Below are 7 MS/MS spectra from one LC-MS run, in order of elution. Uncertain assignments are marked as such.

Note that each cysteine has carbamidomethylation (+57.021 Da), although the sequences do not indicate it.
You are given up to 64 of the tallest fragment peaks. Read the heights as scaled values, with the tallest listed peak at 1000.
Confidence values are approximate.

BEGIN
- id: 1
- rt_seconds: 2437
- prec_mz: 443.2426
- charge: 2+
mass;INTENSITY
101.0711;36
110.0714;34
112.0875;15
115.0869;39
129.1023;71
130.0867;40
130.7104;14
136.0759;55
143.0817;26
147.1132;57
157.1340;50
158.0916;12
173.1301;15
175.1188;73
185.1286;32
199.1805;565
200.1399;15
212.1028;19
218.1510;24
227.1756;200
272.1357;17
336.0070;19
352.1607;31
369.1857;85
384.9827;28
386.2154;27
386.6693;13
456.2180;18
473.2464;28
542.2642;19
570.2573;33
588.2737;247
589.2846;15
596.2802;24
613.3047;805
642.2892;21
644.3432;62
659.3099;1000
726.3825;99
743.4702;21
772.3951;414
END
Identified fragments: y6 (659.3099), a2 (199.1805), y7 (772.3951), y5 (588.2737), b2 (227.1756), y3-NH3 (369.1857), y1 (175.1188), int(LA-CO) (157.1340), y5-H2O (570.2573), int(LA) (185.1286), y4 (473.2464), y3 (386.2154), y6-NH3 (642.2892), int(PN) (212.1028), y4-NH3 (456.2180), y2-NH3 (272.1357), imm R-NH3 (112.0875), y1-NH3 (158.0916)
Proposed peptide: ILAS(fo)SPNR
Assignment confidence: probable

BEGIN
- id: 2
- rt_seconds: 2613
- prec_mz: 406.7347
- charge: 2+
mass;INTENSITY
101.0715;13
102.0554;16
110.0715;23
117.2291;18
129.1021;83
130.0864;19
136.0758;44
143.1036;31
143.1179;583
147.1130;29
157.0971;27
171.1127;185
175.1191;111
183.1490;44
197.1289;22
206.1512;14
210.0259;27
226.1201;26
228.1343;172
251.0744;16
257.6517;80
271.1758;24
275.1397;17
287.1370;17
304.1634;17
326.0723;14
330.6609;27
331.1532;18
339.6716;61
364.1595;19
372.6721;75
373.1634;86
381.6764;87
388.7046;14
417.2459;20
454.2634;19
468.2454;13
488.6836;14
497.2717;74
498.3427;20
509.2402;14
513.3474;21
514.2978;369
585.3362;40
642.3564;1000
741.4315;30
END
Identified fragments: y6 (642.3564), a2 (143.1179), y4 (514.2978), b2 (171.1127), b3 (228.1343), y1 (175.1191), int(VG-CO) (129.1021), y4²⁺ (257.6517), y4-NH3 (497.2717), y5 (585.3362), y7 (741.4315), int(VG) (157.0971), int(GAP) (226.1201), y3 (417.2459), y2-NH3 (287.1370), y2 (304.1634), imm E (102.0554)
Proposed peptide: AVGAPIER
Assignment confidence: confident

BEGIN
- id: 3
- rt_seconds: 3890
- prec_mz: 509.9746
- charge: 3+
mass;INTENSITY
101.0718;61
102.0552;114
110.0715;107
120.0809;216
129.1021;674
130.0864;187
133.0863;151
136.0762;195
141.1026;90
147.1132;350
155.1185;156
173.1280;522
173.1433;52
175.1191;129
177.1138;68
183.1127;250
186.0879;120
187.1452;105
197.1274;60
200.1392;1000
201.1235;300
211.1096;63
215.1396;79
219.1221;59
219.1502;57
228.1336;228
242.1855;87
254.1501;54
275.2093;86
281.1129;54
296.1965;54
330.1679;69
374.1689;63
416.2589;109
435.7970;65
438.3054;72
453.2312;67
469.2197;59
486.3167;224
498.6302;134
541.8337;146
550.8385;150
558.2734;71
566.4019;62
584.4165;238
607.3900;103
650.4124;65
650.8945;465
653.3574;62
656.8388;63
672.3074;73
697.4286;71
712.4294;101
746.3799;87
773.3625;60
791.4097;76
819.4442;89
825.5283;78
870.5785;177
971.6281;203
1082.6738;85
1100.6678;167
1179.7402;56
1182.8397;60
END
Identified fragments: a2 (200.1392), y1-H2O (129.1021), int(LS-CO) (173.1280), y12²⁺ (650.8945), y1 (147.1132), int(LS) (201.1235), int(LS-H2O) (183.1127), y5 (584.4165), b2 (228.1336), y9²⁺ (486.3167), y9 (971.6281), y1-NH3 (130.0864), y8 (870.5785), y10 (1100.6678), y10²⁺ (550.8385), y10-H2O²⁺ (541.8337), y11²⁺ (607.3900), int(LK) (242.1855), y2 (275.2093), y10-H2O (1082.6738), int(KPVL) (438.3054), int(SLQ(deam)) (330.1679), y8²⁺ (435.7970), b2-NH3 (211.1096), int(PV) (197.1274)
Proposed peptide: NLSLQ(deam)TGTKPVLKK
Assignment confidence: confident

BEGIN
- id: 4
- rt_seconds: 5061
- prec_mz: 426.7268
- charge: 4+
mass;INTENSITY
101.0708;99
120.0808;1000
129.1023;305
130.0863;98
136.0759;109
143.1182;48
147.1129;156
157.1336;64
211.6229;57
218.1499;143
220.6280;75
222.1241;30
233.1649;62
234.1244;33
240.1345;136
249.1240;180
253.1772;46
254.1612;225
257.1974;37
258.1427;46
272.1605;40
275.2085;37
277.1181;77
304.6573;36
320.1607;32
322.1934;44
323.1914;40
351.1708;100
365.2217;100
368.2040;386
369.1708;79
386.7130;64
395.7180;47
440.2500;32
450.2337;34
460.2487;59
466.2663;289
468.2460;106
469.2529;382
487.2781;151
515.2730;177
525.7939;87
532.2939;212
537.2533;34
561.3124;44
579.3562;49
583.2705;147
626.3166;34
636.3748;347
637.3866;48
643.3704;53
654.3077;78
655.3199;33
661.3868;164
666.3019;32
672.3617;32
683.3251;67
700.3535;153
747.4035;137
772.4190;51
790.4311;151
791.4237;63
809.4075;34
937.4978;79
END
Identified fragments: no ion series assigned
Proposed peptide: none found

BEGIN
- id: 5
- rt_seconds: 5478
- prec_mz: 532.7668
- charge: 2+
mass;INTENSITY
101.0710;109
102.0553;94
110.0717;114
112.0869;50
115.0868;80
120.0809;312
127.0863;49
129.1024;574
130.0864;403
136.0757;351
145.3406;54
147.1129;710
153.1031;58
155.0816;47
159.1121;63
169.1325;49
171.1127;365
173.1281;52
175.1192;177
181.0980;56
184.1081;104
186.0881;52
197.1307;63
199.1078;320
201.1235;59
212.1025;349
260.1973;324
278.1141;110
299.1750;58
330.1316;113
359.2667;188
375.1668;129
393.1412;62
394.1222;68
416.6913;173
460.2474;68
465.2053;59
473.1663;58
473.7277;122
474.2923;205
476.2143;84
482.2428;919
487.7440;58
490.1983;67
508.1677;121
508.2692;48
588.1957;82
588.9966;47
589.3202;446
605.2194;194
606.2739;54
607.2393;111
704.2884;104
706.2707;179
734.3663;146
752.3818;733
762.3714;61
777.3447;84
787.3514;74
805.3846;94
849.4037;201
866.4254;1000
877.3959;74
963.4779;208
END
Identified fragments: no ion series assigned
Proposed peptide: unassigned

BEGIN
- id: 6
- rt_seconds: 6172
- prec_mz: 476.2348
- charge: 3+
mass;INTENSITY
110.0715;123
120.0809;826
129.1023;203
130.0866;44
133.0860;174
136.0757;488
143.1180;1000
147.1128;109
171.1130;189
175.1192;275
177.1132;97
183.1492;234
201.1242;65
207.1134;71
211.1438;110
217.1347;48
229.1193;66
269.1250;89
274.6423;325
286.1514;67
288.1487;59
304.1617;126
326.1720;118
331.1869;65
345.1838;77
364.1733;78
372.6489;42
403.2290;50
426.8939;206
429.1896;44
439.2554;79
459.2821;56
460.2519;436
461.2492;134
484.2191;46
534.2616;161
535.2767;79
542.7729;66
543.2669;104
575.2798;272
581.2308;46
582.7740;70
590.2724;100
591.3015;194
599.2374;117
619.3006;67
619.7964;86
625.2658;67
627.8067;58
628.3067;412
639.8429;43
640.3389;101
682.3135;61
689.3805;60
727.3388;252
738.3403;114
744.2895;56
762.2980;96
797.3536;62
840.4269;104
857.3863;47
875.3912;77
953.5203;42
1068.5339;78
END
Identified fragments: a2 (143.1180), imm Y (136.0757), y4 (460.2519), y1 (175.1192), b2 (171.1130), y9-H2O²⁺ (534.2616), y2 (304.1617), y5 (599.2374), y9²⁺ (543.2669), y6 (762.2980), int(GNP) (269.1250), y11-H2O²⁺ (619.7964), y7 (875.3912), y2-H2O (286.1514), y6-H2O (744.2895), y3 (403.2290), y5-H2O (581.2308), y7-H2O²⁺ (429.1896), y6-H2O²⁺ (372.6489)
Proposed peptide: GLGNPLLYDGVER plus an aluminium ion in place of three protons (+23.958 Da), site not determined
Assignment confidence: probable

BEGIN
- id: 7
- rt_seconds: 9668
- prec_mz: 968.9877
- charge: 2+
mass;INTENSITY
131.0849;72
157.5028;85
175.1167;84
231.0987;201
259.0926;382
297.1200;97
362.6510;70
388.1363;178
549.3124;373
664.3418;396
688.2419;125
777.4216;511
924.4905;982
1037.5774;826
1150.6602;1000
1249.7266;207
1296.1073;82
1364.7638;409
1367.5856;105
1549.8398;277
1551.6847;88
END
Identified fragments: no ion series assigned
Proposed peptide: unidentified

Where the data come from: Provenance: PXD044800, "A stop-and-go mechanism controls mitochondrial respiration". The biological material was derived from Saccharomyces cerevisiae. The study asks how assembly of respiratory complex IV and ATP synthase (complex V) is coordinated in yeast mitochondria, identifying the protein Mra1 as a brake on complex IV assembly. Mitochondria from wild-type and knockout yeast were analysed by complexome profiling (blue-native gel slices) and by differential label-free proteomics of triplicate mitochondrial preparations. Sample conditions: material: mitochondria. Digestion: trypsin. Acquisition was done on Orbitrap Exploris 480.